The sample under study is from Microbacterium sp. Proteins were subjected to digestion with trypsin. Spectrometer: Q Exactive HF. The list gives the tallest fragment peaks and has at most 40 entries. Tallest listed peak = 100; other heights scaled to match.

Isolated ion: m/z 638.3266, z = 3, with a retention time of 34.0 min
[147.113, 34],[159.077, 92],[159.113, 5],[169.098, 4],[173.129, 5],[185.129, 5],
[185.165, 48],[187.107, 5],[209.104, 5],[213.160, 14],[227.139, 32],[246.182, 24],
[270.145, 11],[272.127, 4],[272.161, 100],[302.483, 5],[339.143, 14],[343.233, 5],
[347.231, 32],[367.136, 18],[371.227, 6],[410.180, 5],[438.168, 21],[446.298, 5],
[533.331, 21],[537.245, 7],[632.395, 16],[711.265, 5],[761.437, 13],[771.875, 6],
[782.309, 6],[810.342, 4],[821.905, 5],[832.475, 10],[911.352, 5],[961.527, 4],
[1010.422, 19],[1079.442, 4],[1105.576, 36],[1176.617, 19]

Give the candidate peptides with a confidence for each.
SALVGGDHAGSEAEVSVTVK (secure, 99%)

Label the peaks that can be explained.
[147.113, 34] [y1],[159.077, 92] [b2],[159.113, 5] [int VS-CO],[169.098, 4] [int VS-H2O],[173.129, 5] [?],[185.129, 5] [int AL],
[185.165, 48] [int LV-CO],[187.107, 5] [int VS],[209.104, 5] [int HA],[213.160, 14] [int LV],[227.139, 32] [?],[246.182, 24] [y2],
[270.145, 11] [?],[272.127, 4] [?],[272.161, 100] [b3],[302.483, 5] [?],[339.143, 14] [?],[343.233, 5] [a4],
[347.231, 32] [y3],[367.136, 18] [int GGDH],[371.227, 6] [b4],[410.180, 5] [?],[438.168, 21] [?],[446.298, 5] [y4],
[533.331, 21] [y5],[537.245, 7] [?],[632.395, 16] [y6],[711.265, 5] [?],[761.437, 13] [y7],[771.875, 6] [y16++],
[782.309, 6] [?],[810.342, 4] [?],[821.905, 5] [?],[832.475, 10] [y8],[911.352, 5] [?],[961.527, 4] [y9],
[1010.422, 19] [?],[1079.442, 4] [?],[1105.576, 36] [y11],[1176.617, 19] [y12]

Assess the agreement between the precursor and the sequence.
+2.2 ppm, based on a calculated m/z of 638.3252.

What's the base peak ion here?
mz=272.161; ion=b3; description=the first 3 residues (SAL), charge 1+

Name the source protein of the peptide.
Trigger factor (tig, A0AAD3X5Z6, Microbacterium maritypicum), residues 219 to 238.